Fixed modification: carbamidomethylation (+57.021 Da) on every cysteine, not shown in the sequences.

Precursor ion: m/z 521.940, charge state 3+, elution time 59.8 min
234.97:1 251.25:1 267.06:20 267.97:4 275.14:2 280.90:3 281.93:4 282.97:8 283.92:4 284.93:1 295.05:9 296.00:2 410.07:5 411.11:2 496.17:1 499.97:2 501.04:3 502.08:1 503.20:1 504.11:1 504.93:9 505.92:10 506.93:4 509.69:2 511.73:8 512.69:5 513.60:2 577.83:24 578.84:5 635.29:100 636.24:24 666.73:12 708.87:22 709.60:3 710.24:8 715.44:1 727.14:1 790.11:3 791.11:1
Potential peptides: {"FFDPLGLASDPEKK": 0.99}
Modifications: none; Elemental formula: C73H110N16O22; Calculated mass: 1562.7981 Da; Intensity explained: 60%; Cleavages seen: 6 of 13; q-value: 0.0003; Measured neutral mass: 1562.798 Da
Matched peaks: 267.06 a(2); 275.14 y(2); 295.05 b(2); 410.07 b(3); 411.11 b(3)+i; 501.04 y(4); 502.08 y(4)+i; 577.83 y(11)²⁺; 635.29 y(12)²⁺; 708.87 y(13)²⁺; 790.11 b(7); 791.11 b(7)+i

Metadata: The enzyme used for digestion was trypsin. MS2 fragmentation method: CID. Low-resolution MS/MS; allow 0.5 m/z on fragment masses.